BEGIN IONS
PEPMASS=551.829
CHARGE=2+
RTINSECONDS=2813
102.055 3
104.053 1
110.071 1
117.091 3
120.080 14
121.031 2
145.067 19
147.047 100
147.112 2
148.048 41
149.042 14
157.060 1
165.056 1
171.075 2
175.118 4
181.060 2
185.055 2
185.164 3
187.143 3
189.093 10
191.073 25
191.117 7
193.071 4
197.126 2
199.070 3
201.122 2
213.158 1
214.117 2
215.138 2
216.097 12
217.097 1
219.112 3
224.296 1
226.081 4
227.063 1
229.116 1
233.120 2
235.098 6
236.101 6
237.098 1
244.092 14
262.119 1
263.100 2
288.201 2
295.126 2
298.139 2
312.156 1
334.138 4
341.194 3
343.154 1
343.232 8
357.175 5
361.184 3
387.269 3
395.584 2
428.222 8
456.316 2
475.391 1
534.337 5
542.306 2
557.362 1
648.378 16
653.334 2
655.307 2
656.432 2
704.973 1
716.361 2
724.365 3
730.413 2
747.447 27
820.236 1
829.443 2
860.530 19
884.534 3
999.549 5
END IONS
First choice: AFDIVTLPVK
Certainty: 90%
Could also be: none close
Monoisotopic mass: 1101.6434 Da
Neutral mass: 1101.643 Da
Marked peaks: 147.112 (y1 +K); 343.232 (y3 +PV); 456.316 (y4 +L); 557.362 (y5 +T); 656.432 (y6 +V); 884.534 (y8 +DI); 219.112 (b2 +AF); 334.138 (b3 +D); 191.117 (a2); 120.080 (imm. F)
Probably mixed in: NEIVNFVLR (2+), giving 175.118 (y1); 244.092 (b2); 288.201 (y2); 357.175 (b3); 387.269 (y3); 534.337 (y4); 648.378 (y5); 747.447 (y6); 860.530 (y7)

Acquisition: Digestion enzyme: trypsin. For these measurements the instrument was Q Exactive HF.